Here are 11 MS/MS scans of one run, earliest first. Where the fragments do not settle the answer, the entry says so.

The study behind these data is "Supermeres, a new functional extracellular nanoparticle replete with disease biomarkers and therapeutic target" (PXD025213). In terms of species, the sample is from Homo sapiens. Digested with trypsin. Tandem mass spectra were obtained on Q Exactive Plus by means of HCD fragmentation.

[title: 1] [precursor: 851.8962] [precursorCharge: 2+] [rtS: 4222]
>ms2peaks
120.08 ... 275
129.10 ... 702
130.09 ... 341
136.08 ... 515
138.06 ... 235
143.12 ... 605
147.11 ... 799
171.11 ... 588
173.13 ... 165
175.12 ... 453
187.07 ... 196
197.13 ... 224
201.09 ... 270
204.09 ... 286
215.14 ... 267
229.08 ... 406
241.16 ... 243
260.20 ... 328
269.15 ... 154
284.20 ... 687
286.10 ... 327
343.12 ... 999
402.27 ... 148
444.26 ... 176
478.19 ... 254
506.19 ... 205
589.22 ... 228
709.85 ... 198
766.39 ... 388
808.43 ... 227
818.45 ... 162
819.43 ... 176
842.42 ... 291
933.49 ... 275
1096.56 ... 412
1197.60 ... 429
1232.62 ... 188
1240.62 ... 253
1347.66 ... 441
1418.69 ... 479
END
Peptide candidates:
#1 [Delta:H(2)C(2)]-SDGGYTYDTSDLAAIK, very likely, 85%
#2 anything else, long shot, 15%
Protein match: Arginine--tRNA ligase, cytoplasmic (RARS1, P54136) | Taxon: Homo sapiens
Fragment ions: 147.11 [y1], 260.20 [y2], 402.27 [y4], 818.45 [y8], 933.49 [y9], 1096.56 [y10], 1197.60 [y11], 229.08 [b2], 286.10 [b3], 343.12 [b4], 506.19 [b5], 129.10 [y1-18], 130.09 [y1-17], 589.22 [b6-18], 201.09 [a2], 478.19 [a5], 136.08 [Imm-Y]

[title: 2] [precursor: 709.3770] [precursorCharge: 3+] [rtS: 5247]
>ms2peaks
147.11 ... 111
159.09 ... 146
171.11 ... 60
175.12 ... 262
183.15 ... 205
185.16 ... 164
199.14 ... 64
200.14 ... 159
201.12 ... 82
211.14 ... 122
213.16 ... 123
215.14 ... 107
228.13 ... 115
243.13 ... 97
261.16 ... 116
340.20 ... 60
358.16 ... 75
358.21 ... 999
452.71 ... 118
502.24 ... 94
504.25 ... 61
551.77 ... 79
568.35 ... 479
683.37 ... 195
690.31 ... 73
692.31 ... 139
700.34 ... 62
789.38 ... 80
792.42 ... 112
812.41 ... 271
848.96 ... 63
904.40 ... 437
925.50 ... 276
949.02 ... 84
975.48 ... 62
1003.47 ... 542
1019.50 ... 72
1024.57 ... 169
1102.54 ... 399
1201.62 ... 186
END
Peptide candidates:
#1 [Delta:H(2)C(2)]-KYADGEVDVVVLEDPLPGGK, likely, 70%
#2 anything else, long shot, 30%
Fragment ions: 147.11 [y1], 261.16 [y3], 358.21 [y4], 568.35 [y6], 683.37 [y7], 812.41 [y8], 925.50 [y9], 1024.57 [y10], 504.25 [b4], 690.31 [b6], 789.38 [b7], 904.40 [b8], 452.71 [b8(2+)], 1003.47 [b9], 502.24 [b9(2+)], 1102.54 [b10], 551.77 [b10(2+)], 1201.62 [b11], 340.20 [y4-18], 975.48 [a9], 183.15 [PL-28 internal], 185.16 [VL-28 internal], 199.14 [VV internal], 211.14 [PL internal], 213.16 [VL internal], 215.14 [LE-28 internal], 243.13 [LE internal], 358.16 [LED internal]

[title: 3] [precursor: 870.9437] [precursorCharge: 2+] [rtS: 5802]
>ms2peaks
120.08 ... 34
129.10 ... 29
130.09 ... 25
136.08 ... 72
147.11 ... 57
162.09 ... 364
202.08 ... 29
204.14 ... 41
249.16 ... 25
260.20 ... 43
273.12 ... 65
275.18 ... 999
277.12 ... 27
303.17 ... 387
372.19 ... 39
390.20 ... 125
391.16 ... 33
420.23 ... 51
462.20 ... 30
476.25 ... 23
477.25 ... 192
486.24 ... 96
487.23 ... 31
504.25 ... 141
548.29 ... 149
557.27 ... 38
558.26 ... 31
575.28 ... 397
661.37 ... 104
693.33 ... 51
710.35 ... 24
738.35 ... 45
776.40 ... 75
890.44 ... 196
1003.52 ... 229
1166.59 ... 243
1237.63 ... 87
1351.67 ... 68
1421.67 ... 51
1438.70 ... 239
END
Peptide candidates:
#1 [Delta:H(2)C(2)]-LYSNAYLNDLAGC[Carbamidomethyl]IK, likely, 80%
#2 anything else, long shot, 20%
Fragment ions: 147.11 [y1], 260.20 [y2], 420.23 [y3], 477.25 [y4], 548.29 [y5], 661.37 [y6], 776.40 [y7], 890.44 [y8], 1003.52 [y9], 1166.59 [y10], 1237.63 [y11], 1351.67 [y12], 1438.70 [y13], 303.17 [b2], 390.20 [b3], 504.25 [b4], 575.28 [b5], 738.35 [b6], 129.10 [y1-18], 130.09 [y1-17], 1421.67 [y13-17], 372.19 [b3-18], 486.24 [b4-18], 557.27 [b5-18], 275.18 [a2], 476.25 [a4], 710.35 [a6], 202.08 [SN internal], 273.12 [SNA internal], 136.08 [Imm-Y]

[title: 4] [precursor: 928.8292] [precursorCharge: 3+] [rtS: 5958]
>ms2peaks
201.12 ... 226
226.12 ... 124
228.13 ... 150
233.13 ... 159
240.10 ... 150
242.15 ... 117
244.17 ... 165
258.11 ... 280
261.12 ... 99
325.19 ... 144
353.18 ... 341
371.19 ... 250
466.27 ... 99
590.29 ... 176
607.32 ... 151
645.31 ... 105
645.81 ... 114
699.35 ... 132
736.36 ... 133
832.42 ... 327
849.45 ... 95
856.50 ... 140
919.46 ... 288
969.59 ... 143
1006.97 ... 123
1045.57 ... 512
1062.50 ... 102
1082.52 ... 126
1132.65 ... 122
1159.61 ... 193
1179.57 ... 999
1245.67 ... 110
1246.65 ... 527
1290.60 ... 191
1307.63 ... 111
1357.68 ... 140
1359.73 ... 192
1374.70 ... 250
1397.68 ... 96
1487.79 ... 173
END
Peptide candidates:
#1 LKEWSLVLYGTSVQPYSPTNEFPK at M+1, very likely, 90%
Molecular formula: C131H195N29O38 | Protein match: Proprotein convertase subtilisin/kexin type 5 (PCSK5, Q92824) | Taxon: Homo sapiens
Fragment ions: 244.17 [y2], 832.42 [y7], 919.46 [y8], 1082.52 [y9], 1179.57 [y10], 590.29 [y10(2+)], 1307.63 [y11], 856.50 [b7], 969.59 [b8], 1132.65 [b9], 1290.60 [y11-17], 645.31 [y11-18(2+)], 645.81 [y11-17(2+)], 1359.73 [b12-18], 325.19 [VQP internal]

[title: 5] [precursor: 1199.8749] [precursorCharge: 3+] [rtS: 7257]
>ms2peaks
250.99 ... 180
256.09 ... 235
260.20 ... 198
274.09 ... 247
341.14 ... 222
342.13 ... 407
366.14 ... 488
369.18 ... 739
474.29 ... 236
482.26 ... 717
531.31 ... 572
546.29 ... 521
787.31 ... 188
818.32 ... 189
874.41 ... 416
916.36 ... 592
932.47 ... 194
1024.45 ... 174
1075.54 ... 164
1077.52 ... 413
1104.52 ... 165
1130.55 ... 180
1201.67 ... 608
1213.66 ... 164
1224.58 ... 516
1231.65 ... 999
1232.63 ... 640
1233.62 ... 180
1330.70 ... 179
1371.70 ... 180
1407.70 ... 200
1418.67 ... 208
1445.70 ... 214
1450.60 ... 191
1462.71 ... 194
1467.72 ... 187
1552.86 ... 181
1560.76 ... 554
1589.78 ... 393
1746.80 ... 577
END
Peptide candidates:
#1 ALEN[Deamidated]GDADEPSFSDPEDFVDDVSEEELLGDVLK at M+1, very likely, 90%
Molecular formula: C154H230N34O65 | Protein match: Eukaryotic translation initiation factor 3 subunit B (EIF3B, P55884) | Taxon: Homo sapiens
Fragment ions: 260.20 [y2], 474.29 [y4], 531.31 [y5], 1231.65 [y11], 1330.70 [y12], 1560.76 [y14], 787.31 [b8], 916.36 [b9], 342.13 [DEP internal]

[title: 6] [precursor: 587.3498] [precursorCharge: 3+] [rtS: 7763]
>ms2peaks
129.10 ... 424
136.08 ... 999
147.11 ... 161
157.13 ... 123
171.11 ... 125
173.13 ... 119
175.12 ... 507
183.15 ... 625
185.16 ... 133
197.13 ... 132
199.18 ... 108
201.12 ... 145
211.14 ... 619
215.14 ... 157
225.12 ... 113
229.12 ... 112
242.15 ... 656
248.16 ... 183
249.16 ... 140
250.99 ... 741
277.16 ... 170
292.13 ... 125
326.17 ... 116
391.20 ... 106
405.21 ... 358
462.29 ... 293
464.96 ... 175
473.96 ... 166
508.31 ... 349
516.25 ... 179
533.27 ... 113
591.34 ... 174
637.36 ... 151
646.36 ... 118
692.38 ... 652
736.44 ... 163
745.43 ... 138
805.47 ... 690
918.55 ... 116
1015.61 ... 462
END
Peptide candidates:
#1 GALQYLVPILTQ[Deamidated]TLTK, near certain, 98%
Molecular formula: C82H138N18O24 | Protein match: Importin subunit beta-1 (KPNB1, Q14974) | Taxon: Homo sapiens
Fragment ions: 147.11 [y1], 248.16 [y2], 462.29 [y4], 591.34 [y5], 692.38 [y6], 805.47 [y7], 918.55 [y8], 1015.61 [y9], 508.31 [y9(2+)], 242.15 [b3], 533.27 [b5], 646.36 [b6], 745.43 [b7], 129.10 [y1-18], 516.25 [b5-17], 183.15 [PI-28 internal], 197.13 [VP internal], 211.14 [PI internal], 215.14 [LT internal], 249.16 [YL-28 internal], 277.16 [YL internal], 292.13 [QY internal], 405.21 [LQY internal], 136.08 [Imm-Y]

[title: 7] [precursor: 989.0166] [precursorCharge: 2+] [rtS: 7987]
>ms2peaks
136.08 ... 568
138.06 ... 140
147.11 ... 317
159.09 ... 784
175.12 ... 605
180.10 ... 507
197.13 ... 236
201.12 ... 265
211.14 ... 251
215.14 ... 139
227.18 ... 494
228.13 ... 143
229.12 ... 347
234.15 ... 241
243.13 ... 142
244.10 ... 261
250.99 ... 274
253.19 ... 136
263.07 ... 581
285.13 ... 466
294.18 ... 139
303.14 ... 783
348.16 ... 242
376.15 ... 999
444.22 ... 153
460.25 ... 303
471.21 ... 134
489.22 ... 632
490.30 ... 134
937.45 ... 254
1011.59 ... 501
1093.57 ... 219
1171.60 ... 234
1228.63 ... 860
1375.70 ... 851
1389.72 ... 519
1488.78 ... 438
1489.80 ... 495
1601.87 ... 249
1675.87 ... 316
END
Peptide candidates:
#1 [Acetyl]-LM[Oxidation]WLFGC[Carbamidomethyl]PLLLDDVAR, very likely, 85%
#2 anything else, long shot, 15%
Molecular formula: C91H141N21O24S2 | Protein match: Phosphoribosylformylglycinamidine synthase (PFAS, O15067) | Taxon: Homo sapiens
Fragment ions: 175.12 [y1], 460.25 [y4], 1011.59 [y9], 1171.60 [y10], 1228.63 [y11], 1375.70 [y12], 1488.78 [y13], 303.14 [b2], 489.22 [b3], 285.13 [b2-18], 471.21 [b3-18], 201.12 [LD-28 internal], 211.14 [PL internal], 227.18 [LL internal], 229.12 [LD internal], 159.09 [Imm-W], 1489.80 [y13 iso1]

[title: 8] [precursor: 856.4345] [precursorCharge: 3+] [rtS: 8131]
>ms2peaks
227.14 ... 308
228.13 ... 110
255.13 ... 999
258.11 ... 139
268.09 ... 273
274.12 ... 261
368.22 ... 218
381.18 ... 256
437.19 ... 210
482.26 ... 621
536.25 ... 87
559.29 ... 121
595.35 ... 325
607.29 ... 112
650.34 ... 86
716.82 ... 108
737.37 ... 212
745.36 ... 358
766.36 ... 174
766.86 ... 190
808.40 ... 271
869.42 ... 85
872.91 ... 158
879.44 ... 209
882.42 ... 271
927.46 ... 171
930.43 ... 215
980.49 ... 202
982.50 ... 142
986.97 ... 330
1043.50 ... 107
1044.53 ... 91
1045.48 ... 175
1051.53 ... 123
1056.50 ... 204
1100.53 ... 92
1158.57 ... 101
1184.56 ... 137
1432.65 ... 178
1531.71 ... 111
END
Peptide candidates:
#1 [Delta:H(2)C(2)]-LDINLLDNVVNC[Carbamidomethyl]LYHGEGAQQR, very likely, 90%
Protein match: Exportin-1 (XPO1, O14980) | Taxon: Homo sapiens
Fragment ions: 559.29 [y5], 745.36 [y7], 882.42 [y8], 1045.48 [y9], 1158.57 [y10], 1432.65 [y12], 716.82 [y12(2+)], 1531.71 [y13], 766.36 [y13(2+)], 872.91 [y15(2+)], 930.43 [y16(2+)], 986.97 [y17(2+)], 1100.53 [y19(2+)], 255.13 [b2], 368.22 [b3], 482.26 [b4], 595.35 [b5], 227.14 [a2], 228.13 [IN internal], 258.11 [EGA internal], 274.12 [C[Carbamidomethyl]L internal], 437.19 [C[Carbamidomethyl]LY internal], 766.86 [y13(2+) iso1]

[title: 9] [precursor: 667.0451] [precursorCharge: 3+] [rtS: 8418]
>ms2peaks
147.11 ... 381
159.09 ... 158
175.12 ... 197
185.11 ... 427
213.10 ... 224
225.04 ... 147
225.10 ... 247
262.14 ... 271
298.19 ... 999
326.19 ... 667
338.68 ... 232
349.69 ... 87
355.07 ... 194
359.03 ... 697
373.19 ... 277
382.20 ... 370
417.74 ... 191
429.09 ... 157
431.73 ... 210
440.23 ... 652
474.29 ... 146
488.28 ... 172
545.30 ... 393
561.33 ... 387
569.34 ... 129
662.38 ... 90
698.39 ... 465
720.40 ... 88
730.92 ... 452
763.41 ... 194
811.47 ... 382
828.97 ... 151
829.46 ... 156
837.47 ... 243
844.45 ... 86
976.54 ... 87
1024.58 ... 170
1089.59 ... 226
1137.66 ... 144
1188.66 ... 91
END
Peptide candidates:
#1 [Delta:H(2)C(2)]-IWNVHSVLNVLHSLVDK, likely, 80%
#2 anything else, long shot, 20%
Fragment ions: 147.11 [y1], 262.14 [y2], 474.29 [y4], 561.33 [y5], 698.39 [y6], 349.69 [y6(2+)], 811.47 [y7], 1024.58 [y9], 1137.66 [y10], 569.34 [y10(2+)], 662.38 [y12(2+)], 730.92 [y13(2+)], 837.47 [y15(2+)], 326.19 [b2], 440.23 [b3], 338.68 [b5(2+)], 382.20 [b6(2+)], 431.73 [b7(2+)], 488.28 [b8(2+)], 1089.59 [b9], 545.30 [b9(2+)], 1188.66 [b10], 763.41 [b13(2+)], 828.97 [y15-17(2+)], 373.19 [b6-18(2+)], 844.45 [b7-18], 298.19 [a2], 225.10 [HS internal], 159.09 [Imm-W]

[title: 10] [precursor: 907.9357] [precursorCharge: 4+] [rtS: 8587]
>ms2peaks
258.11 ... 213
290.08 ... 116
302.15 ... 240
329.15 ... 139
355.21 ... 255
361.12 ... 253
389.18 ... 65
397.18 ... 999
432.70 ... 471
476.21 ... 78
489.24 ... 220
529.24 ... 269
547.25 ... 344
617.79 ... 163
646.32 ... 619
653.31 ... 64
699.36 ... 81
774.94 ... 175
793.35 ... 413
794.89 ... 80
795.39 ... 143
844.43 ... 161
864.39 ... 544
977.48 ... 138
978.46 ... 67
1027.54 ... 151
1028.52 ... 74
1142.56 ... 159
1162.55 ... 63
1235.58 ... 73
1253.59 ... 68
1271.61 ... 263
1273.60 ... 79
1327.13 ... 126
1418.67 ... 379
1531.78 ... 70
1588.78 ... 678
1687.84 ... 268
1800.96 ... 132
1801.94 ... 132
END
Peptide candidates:
#1 [Delta:H(2)C(2)]-FQSSAVM[Oxidation]ALQEAC[Carbamidomethyl]EAYLVGLFEDTNLC[Carbamidomethyl]AIHAK, very likely, 90%
Protein match: Histone H3.1 (H3C1, P68431) | Taxon: Homo sapiens
Fragment ions: 355.21 [y3], 699.36 [y6], 1027.54 [y9], 1142.56 [y10], 1271.61 [y11], 1418.67 [y12], 1531.78 [y13], 1588.78 [y14], 794.89 [y14(2+)], 1687.84 [y15], 844.43 [y15(2+)], 1162.55 [y20(2+)], 302.15 [b2], 389.18 [b3], 476.21 [b4], 547.25 [b5], 646.32 [b6], 793.35 [b7], 864.39 [b8], 977.48 [b9], 1253.59 [y11-18], 529.24 [b5-18], 258.11 [QE internal], 290.08 [C[Carbamidomethyl]E internal], 329.15 [QEA internal], 361.12 [EAC[Carbamidomethyl] internal]

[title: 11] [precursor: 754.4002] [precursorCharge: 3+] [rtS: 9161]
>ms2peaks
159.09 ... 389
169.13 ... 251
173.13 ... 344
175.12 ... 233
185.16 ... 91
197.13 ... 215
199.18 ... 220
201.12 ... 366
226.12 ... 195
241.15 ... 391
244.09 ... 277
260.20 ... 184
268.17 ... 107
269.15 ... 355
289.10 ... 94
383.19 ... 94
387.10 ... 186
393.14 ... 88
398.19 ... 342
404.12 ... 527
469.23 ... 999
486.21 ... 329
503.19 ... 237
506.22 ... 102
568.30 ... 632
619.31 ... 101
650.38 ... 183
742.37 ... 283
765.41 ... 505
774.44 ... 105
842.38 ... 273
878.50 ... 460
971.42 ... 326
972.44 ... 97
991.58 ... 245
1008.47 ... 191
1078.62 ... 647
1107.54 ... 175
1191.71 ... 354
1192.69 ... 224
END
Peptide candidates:
#1 [Delta:H(2)C(2)]-ELEAVC[Carbamidomethyl]QDVLSLLDNYLIK, very likely, 90%
Protein match: 14-3-3 protein gamma (YWHAG, P61981) | Taxon: Homo sapiens
Fragment ions: 260.20 [y2], 650.38 [y5], 765.41 [y6], 878.50 [y7], 991.58 [y8], 1078.62 [y9], 1191.71 [y10], 269.15 [b2], 398.19 [b3], 469.23 [b4], 568.30 [b5], 971.42 [b8], 241.15 [a2], 173.13 [LS-28 internal], 201.12 [LS internal], 244.09 [QD internal], 289.10 [C[Carbamidomethyl]Q internal], 393.14 [DNY internal], 404.12 [C[Carbamidomethyl]QD internal], 503.19 [VC[Carbamidomethyl]QD internal], 506.22 [LDNY internal]